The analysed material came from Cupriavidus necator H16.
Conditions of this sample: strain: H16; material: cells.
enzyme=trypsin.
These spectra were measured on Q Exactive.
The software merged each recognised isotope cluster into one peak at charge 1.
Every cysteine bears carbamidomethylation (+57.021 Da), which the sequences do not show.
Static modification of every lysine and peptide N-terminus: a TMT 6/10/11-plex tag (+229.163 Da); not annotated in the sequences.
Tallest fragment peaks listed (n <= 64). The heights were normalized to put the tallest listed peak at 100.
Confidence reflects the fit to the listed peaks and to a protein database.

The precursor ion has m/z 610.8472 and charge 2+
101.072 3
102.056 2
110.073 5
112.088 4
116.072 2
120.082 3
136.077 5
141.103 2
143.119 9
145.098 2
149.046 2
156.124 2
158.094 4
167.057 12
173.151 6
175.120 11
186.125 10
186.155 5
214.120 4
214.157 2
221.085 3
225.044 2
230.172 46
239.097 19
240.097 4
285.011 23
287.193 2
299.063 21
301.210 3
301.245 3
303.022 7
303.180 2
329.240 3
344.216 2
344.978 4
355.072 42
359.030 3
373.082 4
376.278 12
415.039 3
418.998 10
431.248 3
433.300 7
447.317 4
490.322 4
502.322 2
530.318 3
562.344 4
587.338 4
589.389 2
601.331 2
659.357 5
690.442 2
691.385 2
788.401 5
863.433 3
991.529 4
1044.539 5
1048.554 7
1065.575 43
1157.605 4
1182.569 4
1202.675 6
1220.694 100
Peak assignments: imm. E at 102.056, cleaved tag at 230.172, b(1)+ at 287.193, b(2)+ at 344.216, y(1)+ at 376.278, b(3)+ at 431.248, y(2)+ at 433.300, a(4)+ at 502.322, b(4)+ at 530.318, y(3)+ at 562.344, b(5)+ at 659.357, y(4)+ at 691.385, b(6)+ at 788.401, precursor+ at 1220.694
Best candidate: GGSVEEGK
How sure: high
Other possibilities: nothing close
Modified residues: only the fixed ones
Theoretical neutral mass: 1219.6814 Da
Matched intensity: 36%
Backbone bonds with an ion: 7 of 7
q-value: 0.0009
Taxon: Cupriavidus necator
Order not shown by the fragments: none